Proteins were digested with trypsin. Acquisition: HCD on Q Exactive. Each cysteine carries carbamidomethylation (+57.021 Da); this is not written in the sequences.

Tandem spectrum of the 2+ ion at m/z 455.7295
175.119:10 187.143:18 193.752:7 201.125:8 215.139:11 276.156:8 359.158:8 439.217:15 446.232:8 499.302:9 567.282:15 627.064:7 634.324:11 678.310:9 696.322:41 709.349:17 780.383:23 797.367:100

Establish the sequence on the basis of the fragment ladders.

Precursor m/z 455.7295, charge 2+, neutral mass 909.444 Da.

y series, reading in from the C-terminus, initial value water plus a proton (19.018):
y2 276.156: +257.138 = possibly E + K, or R + T (order not shown)
y3 439.217: +163.061 = Y
y4 567.282: +128.065 = Q
y5 696.322: +129.040 = E
y6 797.367: +101.045 = T
Final y -> MH+: 113.08 = L/I

Reading, N- to C-terminus: LTEQY[257.138 Da] (unresolved stretches are given as masses). Read L as L or I.

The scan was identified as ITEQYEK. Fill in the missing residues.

EK weighs 257.138, for the gap of 257.138.
Calculated mass 909.444 Da; observed 909.444 Da.

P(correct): 99%
Fragment assignments: y2+ +EK (276.156); y3+ +Y (439.217); y4+ +Q (567.282); y5+ +E (696.322); y6+ +T (797.367); b2+ +IT (215.139); y5-H2O+ (678.310); a2+ (187.143); TEQ internal (359.158)